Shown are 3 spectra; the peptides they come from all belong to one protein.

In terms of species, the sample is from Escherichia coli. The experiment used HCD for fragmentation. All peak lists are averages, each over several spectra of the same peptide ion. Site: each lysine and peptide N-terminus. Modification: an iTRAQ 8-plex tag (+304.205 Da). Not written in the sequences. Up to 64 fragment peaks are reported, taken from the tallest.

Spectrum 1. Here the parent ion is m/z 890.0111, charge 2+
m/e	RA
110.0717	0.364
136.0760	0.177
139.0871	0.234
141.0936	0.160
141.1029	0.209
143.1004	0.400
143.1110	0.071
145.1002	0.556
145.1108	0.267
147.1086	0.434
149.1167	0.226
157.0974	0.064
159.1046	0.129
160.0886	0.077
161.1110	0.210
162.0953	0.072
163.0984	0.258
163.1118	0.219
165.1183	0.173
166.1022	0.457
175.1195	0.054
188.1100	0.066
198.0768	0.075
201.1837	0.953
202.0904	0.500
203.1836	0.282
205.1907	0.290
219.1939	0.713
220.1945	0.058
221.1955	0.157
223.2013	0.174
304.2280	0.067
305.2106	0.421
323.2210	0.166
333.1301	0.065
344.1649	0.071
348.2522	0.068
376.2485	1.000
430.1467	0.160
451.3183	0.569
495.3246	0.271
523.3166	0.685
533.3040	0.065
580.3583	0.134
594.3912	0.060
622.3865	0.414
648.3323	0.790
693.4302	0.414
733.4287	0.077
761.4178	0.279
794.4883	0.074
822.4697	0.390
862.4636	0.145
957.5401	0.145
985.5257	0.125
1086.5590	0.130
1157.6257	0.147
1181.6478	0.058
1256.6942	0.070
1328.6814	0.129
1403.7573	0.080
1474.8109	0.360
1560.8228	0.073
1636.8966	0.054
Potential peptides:
- AFVAEYTLEK: 0.99
Interpreted peaks: {"376.2485": "b1+", "523.3166": "b2+", "451.3183": "y1+", "305.2106": "intact tag", "693.4302": "b4+", "622.3865": "b3+", "822.4697": "b5+", "495.3246": "a2+", "136.0760": "Imm-Y", "1157.6257": "y7+", "957.5401": "y5+", "580.3583": "y2+", "1086.5590": "b7+", "1328.6814": "b9+", "985.5257": "b6+", "1403.7573": "y9+", "794.4883": "y4+", "1256.6942": "y8+", "348.2522": "a1+", "594.3912": "a3+", "1181.6478": "b8-H2O+"}

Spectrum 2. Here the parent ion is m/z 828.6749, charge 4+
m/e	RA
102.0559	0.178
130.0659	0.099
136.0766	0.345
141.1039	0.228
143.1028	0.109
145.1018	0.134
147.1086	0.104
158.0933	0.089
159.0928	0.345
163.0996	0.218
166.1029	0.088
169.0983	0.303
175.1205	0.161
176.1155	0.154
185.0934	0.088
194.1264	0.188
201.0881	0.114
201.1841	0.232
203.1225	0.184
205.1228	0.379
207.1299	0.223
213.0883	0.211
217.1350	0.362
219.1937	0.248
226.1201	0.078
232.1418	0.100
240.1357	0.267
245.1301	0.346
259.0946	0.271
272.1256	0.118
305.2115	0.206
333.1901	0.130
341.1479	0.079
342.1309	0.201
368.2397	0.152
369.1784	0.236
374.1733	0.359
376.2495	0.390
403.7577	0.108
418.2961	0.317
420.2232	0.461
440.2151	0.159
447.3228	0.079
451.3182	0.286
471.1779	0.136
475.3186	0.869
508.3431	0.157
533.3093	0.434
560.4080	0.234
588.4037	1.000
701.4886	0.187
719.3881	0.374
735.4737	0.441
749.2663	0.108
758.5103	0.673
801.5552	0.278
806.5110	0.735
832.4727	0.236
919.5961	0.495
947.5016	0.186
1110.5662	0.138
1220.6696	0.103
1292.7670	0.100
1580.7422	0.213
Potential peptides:
- AVIFALPFEPAAEAPDEEYDLWLSTGR: 0.99
Interpreted peaks: {"588.4037": "b3+", "475.3186": "b2+", "806.5110": "b5+", "919.5961": "b6+", "420.2232": "y4+", "735.4737": "b4+", "533.3093": "y5+", "376.2495": "b1+", "719.3881": "y6+", "217.1350": "internal-PF-CO", "374.1733": "internal-PFE", "245.1301": "internal-PF", "136.0766": "Imm-Y", "159.0928": "Imm-W", "169.0983": "internal-PA", "259.0946": "internal-EE", "240.1357": "internal-PAA", "369.1784": "internal-EPAA", "832.4727": "y7+", "560.4080": "a3+", "141.1039": "internal-PA-CO", "1580.7422": "y13+", "213.0883": "internal-PD", "305.2115": "intact tag", "342.1309": "internal-PDE", "947.5016": "y8+", "102.0559": "Imm-E", "175.1205": "y1+", "440.2151": "internal-PAAEA", "1110.5662": "y9+", "471.1779": "internal-PDEE", "333.1901": "y3+", "272.1256": "internal-AAE", "201.0881": "internal-AE", "749.2663": "internal-PDEEYD", "1292.7670": "b9+", "232.1418": "y2+", "158.0933": "y1-NH3+", "185.0934": "internal-PD-CO", "447.3228": "a2+"}

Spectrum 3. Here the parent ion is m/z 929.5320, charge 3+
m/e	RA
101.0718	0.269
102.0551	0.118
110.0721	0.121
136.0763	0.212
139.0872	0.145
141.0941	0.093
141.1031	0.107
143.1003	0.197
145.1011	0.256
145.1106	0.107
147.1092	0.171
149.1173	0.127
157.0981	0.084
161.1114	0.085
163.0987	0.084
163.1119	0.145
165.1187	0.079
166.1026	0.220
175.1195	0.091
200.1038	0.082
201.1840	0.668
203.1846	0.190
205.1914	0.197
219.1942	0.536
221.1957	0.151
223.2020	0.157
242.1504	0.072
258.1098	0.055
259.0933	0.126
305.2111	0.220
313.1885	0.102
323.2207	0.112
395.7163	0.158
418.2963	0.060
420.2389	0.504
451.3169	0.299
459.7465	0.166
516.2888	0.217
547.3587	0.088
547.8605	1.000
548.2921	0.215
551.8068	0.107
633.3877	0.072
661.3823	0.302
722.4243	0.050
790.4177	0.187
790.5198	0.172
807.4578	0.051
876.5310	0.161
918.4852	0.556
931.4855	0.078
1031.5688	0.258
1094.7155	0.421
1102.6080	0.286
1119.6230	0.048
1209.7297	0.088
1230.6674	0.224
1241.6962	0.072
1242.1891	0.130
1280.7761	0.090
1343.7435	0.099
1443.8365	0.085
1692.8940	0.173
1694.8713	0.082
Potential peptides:
- DQLEQLAQLYADPNKK: 0.99
Interpreted peaks: {"547.8605": "y4++", "918.4852": "b5+", "420.2389": "b1+", "1094.7155": "y4+", "661.3823": "b3+", "451.3169": "y1+", "1102.6080": "b7+", "101.0718": "Imm-Q", "1031.5688": "b6+", "1230.6674": "b8+", "305.2111": "intact tag", "548.2921": "b2+", "136.0763": "Imm-Y", "790.4177": "b4+", "1692.8940": "b12+", "102.0551": "Imm-E", "313.1885": "internal-QLA", "1343.7435": "b9+", "1280.7761": "y6+", "547.3587": "internal-NK", "1209.7297": "y5+", "1443.8365": "y7+", "200.1038": "internal-AQ", "242.1504": "internal-QL", "633.3877": "a3+", "258.1098": "internal-EQ", "722.4243": "y7++"}

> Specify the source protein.
Periplasmic nitrate reductase (napA, P33937).

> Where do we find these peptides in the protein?
AFVAEYTLEK (331-340), DQLEQLAQLYADPNKK (350-365), AVIFALPFEPAAEAPDEEYDLWLSTGR (694-720).

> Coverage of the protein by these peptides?
They cover 6% of the protein, 53 of its 828 residues.